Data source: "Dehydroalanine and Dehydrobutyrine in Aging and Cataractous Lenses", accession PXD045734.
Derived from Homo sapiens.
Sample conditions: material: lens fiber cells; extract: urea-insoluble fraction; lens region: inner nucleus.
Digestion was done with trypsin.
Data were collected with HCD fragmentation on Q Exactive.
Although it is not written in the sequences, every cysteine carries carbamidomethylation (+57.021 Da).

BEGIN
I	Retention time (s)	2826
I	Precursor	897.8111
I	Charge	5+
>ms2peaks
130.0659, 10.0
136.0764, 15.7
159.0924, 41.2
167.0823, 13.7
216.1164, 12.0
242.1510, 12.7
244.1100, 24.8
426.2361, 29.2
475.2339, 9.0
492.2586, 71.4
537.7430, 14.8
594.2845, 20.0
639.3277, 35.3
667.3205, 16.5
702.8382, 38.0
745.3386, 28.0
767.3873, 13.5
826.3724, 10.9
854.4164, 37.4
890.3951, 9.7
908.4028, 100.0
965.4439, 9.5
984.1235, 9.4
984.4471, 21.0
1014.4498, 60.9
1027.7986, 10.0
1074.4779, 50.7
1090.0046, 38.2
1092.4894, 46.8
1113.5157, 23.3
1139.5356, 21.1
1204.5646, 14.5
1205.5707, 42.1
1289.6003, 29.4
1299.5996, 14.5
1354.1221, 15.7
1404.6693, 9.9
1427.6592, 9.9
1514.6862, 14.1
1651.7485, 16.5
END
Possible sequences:
* KGELSDDYPSLQAMGWEGNEVGSFHVHSGAWVCSQFPGYR - 99%
Mods: only the fixed ones
Chemical formula: C199H282N54O62S2
Theoretical neutral mass: 4484.0015 Da
Error: +3.9 ppm
Intensity explained: 91%
Bond coverage: 20 of 39
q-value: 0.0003
Protein: Beta-crystallin A4 (CRYBA4, P53673)
Residues: 119-158
Taxon: Homo sapiens
Neutral mass: 4484.019 Da
Peak labels:
m/z 492.2586: y4
m/z 639.3277: y5
m/z 767.3873: y6
m/z 854.4164: y7
m/z 1014.4498: y8
m/z 1113.5157: y9
m/z 1299.5996: y10
m/z 1427.6592: y12
m/z 1514.6862: y13
m/z 1651.7485: y14
m/z 826.3724: y14++
m/z 1090.0046: y19++
m/z 1139.5356: y20++
m/z 1289.6003: y23++
m/z 1354.1221: y24++
m/z 1027.7986: y27+++
m/z 745.3386: b7
m/z 908.4028: b8
m/z 1092.4894: b10
m/z 1205.5707: b11
m/z 667.3205: b12++
m/z 1404.6693: b13
m/z 702.8382: b13++
m/z 475.2339: y4-NH3
m/z 890.3951: b8-H2O
m/z 1074.4779: b10-H2O
m/z 537.7430: b10-H2O++
m/z 594.2845: b11-H2O++
m/z 242.1510: int. LQ
m/z 244.1100: int. GW
m/z 426.2361: int. PSLQ
m/z 136.0764: Y immonium
m/z 159.0924: W immonium